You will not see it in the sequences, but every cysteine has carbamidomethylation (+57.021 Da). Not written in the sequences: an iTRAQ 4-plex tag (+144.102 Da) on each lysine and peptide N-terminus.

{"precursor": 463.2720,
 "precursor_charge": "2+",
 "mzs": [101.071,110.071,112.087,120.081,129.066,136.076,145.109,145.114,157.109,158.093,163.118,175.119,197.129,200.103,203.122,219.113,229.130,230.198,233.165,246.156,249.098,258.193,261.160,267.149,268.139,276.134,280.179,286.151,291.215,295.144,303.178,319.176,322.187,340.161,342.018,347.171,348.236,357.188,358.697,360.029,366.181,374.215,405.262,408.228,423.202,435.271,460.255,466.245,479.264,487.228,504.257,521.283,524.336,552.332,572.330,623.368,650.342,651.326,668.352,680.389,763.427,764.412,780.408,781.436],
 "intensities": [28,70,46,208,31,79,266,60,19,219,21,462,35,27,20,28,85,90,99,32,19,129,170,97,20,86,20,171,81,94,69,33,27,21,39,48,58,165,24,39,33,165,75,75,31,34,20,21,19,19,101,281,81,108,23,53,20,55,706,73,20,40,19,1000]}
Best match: LFFAGAR [very strong]
Modified residues: only the fixed ones; Elemental formula: C42[13C]3H68N11[15N]O9; Theoretical neutral mass: 924.5303 Da; Precursor error: -0.9 ppm; Matched intensity: 65%; Cleavages seen: 6 of 6; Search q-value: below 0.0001; Protein match: Large neutral amino acids transporter small subunit 2 (Slc7a8, Q9QXW9); Position in protein: 339-345; Species: Mus musculus; Neutral mass: 924.529 Da
Ions assigned:
| m/z | ion |
|---|---|
| 175.119 | y1 |
| 246.156 | y2 |
| 303.178 | y3 |
| 374.215 | y4 |
| 521.283 | y5 |
| 668.352 | y6 |
| 258.193 | b1 |
| 405.262 | b2 |
| 552.332 | b3 |
| 623.368 | b4 |
| 680.389 | b5 |
| 157.109 | y1-H2O |
| 158.093 | y1-NH3 |
| 229.130 | y2-NH3 |
| 286.151 | y3-NH3 |
| 357.188 | y4-NH3 |
| 504.257 | y5-NH3 |
| 651.326 | y6-NH3 |
| 230.198 | a1 |
| 524.336 | a3 |
| 101.071 | internal AG-CO |
| 129.066 | internal AG |
| 200.103 | internal AGA |
| 219.113 | internal FA |
| 267.149 | internal FF-CO |
| 276.134 | internal FAG |
| 295.144 | internal FF |
| 347.171 | internal FAGA |
| 366.181 | internal FFA |
| 423.202 | internal FFAG |
| 112.087 | immonium R-NH3 |
| 120.081 | immonium F |
| 145.109 | whole tag |

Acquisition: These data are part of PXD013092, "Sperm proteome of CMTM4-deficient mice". Source organism: Mus musculus. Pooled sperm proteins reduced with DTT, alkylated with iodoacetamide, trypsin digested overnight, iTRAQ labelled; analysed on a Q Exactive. Conditions of this sample: material: sperm; itraq mix: Cmtm4 knockout and wild type. Enzymatic digestion was performed using trypsin. Instrument used: Q Exactive.